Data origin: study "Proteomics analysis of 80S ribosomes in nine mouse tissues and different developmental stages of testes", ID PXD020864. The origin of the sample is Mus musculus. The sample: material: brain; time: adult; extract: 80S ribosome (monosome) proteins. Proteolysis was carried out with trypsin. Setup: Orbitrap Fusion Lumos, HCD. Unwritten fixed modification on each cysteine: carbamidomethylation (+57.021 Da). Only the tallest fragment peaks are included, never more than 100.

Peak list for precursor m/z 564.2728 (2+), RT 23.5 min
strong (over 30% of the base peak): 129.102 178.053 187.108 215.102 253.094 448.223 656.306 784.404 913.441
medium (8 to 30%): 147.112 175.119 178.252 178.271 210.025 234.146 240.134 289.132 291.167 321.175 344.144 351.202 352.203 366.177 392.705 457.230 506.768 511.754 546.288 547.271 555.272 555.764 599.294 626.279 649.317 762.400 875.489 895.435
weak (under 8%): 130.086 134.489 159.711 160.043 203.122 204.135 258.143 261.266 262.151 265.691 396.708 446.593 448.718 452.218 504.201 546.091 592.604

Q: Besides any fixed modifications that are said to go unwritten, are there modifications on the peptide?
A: Modifications to report: none.

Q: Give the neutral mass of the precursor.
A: The m/z less the proton mass (1.00728), all multiplied by 2, is 1126.531 Da.

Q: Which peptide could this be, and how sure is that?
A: DVEKGFMSSK
Assignment confidence: 0.99

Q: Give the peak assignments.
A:
y1-H2O: 129.10
y1-NH3: 130.09
y1: 147.11
a2: 187.11
b2: 215.10
y2: 234.15
EK-H2O internal: 240.13
EK internal: 258.14
y3: 321.18
b3: 344.14
y7++: 392.71
y8-H2O++: 448.22
y8-NH3++: 448.72
y4: 452.22
y8++: 457.23
y9++: 506.77
prec-H2O++: 555.27
prec-NH3++: 555.76
y5: 599.29
y6: 656.31
y7: 784.40
y8-H2O: 895.44
y8: 913.44

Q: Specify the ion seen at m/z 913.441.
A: The peak at m/z 913.441 belongs to y8, i.e. the last 8 residues (EKGFMSSK), charge 1+.

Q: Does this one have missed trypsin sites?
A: Cleavage was missed after K4, for a total of 1.

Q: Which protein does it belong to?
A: Dynamin-1 (Dnm1, P39053), residues 574 to 583 (not unique: other genes encoding it, 1).